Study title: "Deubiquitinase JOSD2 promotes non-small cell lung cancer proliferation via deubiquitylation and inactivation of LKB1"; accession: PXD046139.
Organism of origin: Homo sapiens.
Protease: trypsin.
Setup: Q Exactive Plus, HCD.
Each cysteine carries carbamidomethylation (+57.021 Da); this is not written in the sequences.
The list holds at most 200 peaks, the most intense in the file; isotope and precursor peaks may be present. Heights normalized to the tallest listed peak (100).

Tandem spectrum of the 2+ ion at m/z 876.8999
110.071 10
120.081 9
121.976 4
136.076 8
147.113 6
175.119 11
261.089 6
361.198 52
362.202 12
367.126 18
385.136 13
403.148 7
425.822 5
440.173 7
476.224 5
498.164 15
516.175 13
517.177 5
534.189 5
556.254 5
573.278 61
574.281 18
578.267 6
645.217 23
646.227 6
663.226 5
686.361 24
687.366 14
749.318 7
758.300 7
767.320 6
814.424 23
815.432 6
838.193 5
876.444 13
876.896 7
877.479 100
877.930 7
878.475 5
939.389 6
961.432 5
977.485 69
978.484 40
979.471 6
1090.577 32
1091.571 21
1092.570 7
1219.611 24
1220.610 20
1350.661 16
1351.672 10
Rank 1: EN[Deamidated]GTMEIYQLPDWR (good)
Modifications: deamidation on N2
Calculated mass: 1751.7825 Da
Precursor error: +1.6 ppm
Explained intensity: 71%
Bond coverage: 10 of 13
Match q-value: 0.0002
Taxon: Homo sapiens
Order taken from the database: E1-T4
Labelled peaks: 136.08 Imm-Y, 175.12 y1, 261.09 int ME, 361.20 y2, 362.20 y2 13C, 385.14 b4-H2O, 403.15 b4, 476.22 y3, 516.18 b5-H2O, 517.18 b5-H2O 13C, 534.19 b5, 556.25 y4-NH3, 573.28 y4, 574.28 y4 13C, 645.22 b6-H2O, 646.23 b6-H2O 13C, 663.23 b6, 686.36 y5, 687.37 y5 13C, 758.30 b7-H2O, 814.42 y6, 815.43 y6 13C, 876.90 prec^2, 939.39 b8, 977.49 y7, 978.48 y7 13C, 1090.58 y8, 1091.57 y8 13C, 1092.57 y8 13C2, 1219.61 y9, 1220.61 y9 13C, 1350.66 y10, 1351.67 y10 13C